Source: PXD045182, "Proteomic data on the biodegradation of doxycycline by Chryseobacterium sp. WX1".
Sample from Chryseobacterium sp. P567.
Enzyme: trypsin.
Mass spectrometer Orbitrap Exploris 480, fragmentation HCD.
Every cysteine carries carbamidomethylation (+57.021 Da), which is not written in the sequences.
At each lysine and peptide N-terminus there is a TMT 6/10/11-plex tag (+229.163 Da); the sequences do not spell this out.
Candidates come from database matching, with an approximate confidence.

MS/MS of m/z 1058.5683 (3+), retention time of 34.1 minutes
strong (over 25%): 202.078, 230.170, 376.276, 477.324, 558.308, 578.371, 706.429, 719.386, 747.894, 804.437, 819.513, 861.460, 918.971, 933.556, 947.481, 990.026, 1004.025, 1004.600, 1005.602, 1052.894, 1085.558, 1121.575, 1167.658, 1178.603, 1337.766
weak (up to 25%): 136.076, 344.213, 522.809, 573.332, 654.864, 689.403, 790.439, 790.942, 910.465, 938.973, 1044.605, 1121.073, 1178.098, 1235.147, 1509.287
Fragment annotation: [(376.276, "y1"), (477.324, "y2"), (578.371, "y3"), (706.429, "y4"), (819.513, "y5"), (933.556, "y6"), (1004.600, "y7"), (1167.658, "y8"), (1337.766, "y10"), (344.213, "b1"), (558.308, "b3"), (1044.605, "b5"), (522.809, "b5(2+)"), (573.332, "b6(2+)"), (654.864, "b7(2+)"), (719.386, "b8(2+)"), (747.894, "b9(2+)"), (804.437, "b10(2+)"), (861.460, "b11(2+)"), (918.971, "b12(2+)"), (947.481, "b13(2+)"), (1004.025, "b14(2+)"), (1085.558, "b15(2+)"), (1121.073, "b16(2+)"), (1178.098, "b17(2+)"), (689.403, "y4-17"), (910.465, "b12-17(2+)"), (938.973, "b13-17(2+)"), (1052.894, "prec-17(3+)"), (136.076, "immonium Y"), (230.170, "intact tag"), (1005.602, "y7 M+1"), (1121.575, "b16(2+) M+1"), (1178.603, "b17(2+) M+1")]
Proposed sequence: NVDKETYEGLNDGLYANLQTTK (prob. 0.99)
Mods: only the fixed ones
Molecular formula: C131[13C]12H228N31[15N]3O46
Monoisotopic mass: 3172.6861 Da
Mass error: -0.9 ppm
Intensity explained: 88%
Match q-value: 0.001
Measured neutral mass: 3172.683 Da
Residues whose order the peaks leave open: V2-D3, K4-E5